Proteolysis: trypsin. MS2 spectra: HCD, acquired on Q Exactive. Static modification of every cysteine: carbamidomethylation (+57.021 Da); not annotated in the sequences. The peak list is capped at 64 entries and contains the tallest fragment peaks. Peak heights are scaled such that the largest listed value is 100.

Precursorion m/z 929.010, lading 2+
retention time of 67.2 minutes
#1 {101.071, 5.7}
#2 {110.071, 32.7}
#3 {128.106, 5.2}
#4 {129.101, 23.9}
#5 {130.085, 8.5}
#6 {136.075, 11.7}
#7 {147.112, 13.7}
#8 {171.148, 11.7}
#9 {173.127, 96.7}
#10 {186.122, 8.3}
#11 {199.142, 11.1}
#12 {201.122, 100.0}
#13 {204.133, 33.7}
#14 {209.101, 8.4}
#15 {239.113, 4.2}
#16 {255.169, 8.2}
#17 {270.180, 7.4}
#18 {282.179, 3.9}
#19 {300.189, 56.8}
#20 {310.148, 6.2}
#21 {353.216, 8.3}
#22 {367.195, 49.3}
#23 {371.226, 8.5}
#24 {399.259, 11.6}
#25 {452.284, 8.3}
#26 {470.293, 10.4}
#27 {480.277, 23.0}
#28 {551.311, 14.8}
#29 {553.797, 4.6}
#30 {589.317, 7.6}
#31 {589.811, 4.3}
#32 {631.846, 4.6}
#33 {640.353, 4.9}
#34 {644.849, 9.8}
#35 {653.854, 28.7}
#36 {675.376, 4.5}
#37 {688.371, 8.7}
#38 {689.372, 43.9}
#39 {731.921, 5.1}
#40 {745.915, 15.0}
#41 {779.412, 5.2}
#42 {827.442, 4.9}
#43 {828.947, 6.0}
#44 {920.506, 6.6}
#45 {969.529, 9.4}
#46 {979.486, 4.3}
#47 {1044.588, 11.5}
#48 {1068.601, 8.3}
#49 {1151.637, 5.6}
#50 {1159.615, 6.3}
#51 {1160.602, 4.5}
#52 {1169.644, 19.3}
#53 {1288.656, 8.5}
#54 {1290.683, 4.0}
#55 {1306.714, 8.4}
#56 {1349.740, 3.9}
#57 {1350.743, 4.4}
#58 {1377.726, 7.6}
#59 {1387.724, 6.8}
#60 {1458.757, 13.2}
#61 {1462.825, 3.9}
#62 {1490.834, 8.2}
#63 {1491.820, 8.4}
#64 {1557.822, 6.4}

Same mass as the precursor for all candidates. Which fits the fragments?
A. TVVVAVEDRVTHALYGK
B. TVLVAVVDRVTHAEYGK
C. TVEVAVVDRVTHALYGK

Option A: TVVVAVEDRVTHALYGK.

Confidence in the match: near certain
Annotated peaks:
m/z 110.071: H immonium
m/z 129.101: y1-H2O
m/z 130.085: y1-NH3
m/z 136.075: Y immonium
m/z 147.112: y1
m/z 171.148: int VV-CO
m/z 173.127: a2
m/z 186.122: y2-H2O
m/z 199.142: int VV
m/z 201.122: b2
m/z 204.133: y2
m/z 209.101: int HA
m/z 239.113: int TH
m/z 270.180: int VVA
m/z 282.179: b3-H2O
m/z 300.189: b3
m/z 310.148: int THA
m/z 367.195: y3
m/z 399.259: b4
m/z 452.284: b5-H2O
m/z 470.293: b5
m/z 480.277: y4
m/z 551.311: y5
m/z 644.849: b12-H2O(2+)
m/z 653.854: b12(2+)
m/z 688.371: y6
m/z 689.372: b13(2+)
m/z 745.915: b14(2+)
m/z 779.412: y14(2+)
m/z 827.442: b15(2+)
m/z 828.947: y15(2+)
m/z 969.529: b9
m/z 1044.588: y9
m/z 1068.601: b10
m/z 1151.637: b11-H2O
m/z 1159.615: y10
m/z 1169.644: b11
m/z 1288.656: y11
m/z 1349.740: a13
m/z 1350.743: a13 isotope
m/z 1377.726: b13
m/z 1387.724: y12
m/z 1458.757: y13
m/z 1462.825: a14
m/z 1490.834: b14
m/z 1557.822: y14